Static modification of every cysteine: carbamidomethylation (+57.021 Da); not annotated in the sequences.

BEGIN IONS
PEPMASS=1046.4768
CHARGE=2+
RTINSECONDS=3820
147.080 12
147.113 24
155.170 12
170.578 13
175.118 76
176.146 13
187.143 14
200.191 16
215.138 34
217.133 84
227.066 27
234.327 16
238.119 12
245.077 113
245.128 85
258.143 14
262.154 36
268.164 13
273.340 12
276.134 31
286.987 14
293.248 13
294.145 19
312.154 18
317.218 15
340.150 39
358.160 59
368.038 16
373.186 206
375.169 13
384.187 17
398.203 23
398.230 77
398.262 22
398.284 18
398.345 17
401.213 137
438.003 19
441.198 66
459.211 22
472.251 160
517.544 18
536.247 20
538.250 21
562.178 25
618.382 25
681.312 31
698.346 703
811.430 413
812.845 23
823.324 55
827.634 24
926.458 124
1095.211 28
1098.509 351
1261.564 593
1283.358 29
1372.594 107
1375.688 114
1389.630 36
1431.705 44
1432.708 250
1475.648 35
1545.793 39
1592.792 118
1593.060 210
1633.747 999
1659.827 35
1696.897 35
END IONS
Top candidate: EDLTPFQYGDDIPEAPER
Estimated probability: 0.99
Lower-ranked matches: none
Modified residues: none
Calculated monoisotopic mass: 2090.9433 Da
Precursor error: -2.0 ppm
Intensity explained: 74%
Bond coverage: 12 of 17
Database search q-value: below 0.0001
Source protein: Asparagine--tRNA ligase, cytoplasmic (G4LWW1)
Position in protein: 403-420
Residues the ladder does not order: E1-D2, P5-F6, G9-D10, P13-E14, P16-E17
Ions assigned:
- 1633.747: y14
- 698.346: y6
- 1261.564: y11
- 811.430: y7
- 1098.509: y10
- 373.186: int. PFQ
- 472.251: y4
- 401.213: y3
- 926.458: y8
- 245.077: b2
- 1372.594: y12-NH3
- 245.128: int. PF
- 217.133: int. PF-CO
- 175.118: y1
- 441.198: b4-H2O
- 358.160: b3
- 340.150: b3-H2O
- 1389.630: y12
- 215.138: int. LT
- 681.312: y6-NH3
- 276.134: int. FQ
- 227.066: b2-H2O
- 459.211: b4
- 538.250: b5-H2O
- 536.247: int. PFQY
- 384.187: y3-NH3
- 187.143: int. LT-CO

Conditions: Sample source (organism): Schistosoma mansoni. The sample: material: esophageal fragment of adult worm; time: adult, 45 days after mouse infection. Proteins were proteolysed with trypsin. MS used: Q Exactive HF.